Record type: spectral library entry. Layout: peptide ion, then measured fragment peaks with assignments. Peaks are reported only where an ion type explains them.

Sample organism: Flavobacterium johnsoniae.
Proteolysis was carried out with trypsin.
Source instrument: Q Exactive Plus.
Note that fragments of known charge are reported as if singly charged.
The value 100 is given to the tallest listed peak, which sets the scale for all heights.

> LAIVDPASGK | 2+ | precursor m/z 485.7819
{70.066, 14.9} = immonium P
{72.081, 17.7} = immonium V
{84.081, 25.2} = immonium K-NH3
{86.097, 100.0} = immonium L/I
{88.040, 3.5} = immonium D
{129.102, 29.0} = y1-H2O+
{130.086, 11.7} = y1-NH3+
{147.113, 21.6} = y1+
{157.133, 11.0} = a2+
{185.128, 8.9} = b2+
{187.106, 2.6} = y2-NH3+
{420.232, 2.8} = y9-H2O++
{459.256, 16.7} = y5+
{476.773, 3.1} = precursor-H2O++
{574.288, 9.3} = y6+
{673.350, 6.8} = y7+
{786.429, 4.9} = y8+
{857.468, 3.7} = y9+
How sure: near certain, 99%

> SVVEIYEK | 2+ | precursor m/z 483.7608
{72.082, 42.1} = immonium V
{84.045, 3.0} = immonium E-H2O
{84.081, 23.0} = immonium K-NH3
{86.097, 37.7} = immonium L/I
{129.103, 32.6} = y1-H2O+
{130.086, 13.4} = y1-NH3+
{136.076, 12.5} = immonium Y
{147.113, 23.0} = y1+
{159.113, 100.0} = a2+
{187.108, 33.9} = b2+
{201.124, 5.8} = int(VE-CO)
{229.118, 11.0} = int(VE)
{258.145, 3.1} = y2-H2O+
{276.155, 6.9} = y2+
{342.205, 7.8} = int(VEI)
{406.197, 2.6} = int(EIY)
{439.220, 21.4} = y3+
{552.303, 10.6} = y4+
{663.338, 3.1} = y5-H2O+
{681.340, 15.4} = y5+
{780.411, 42.4} = y6+
How sure: near certain, 99%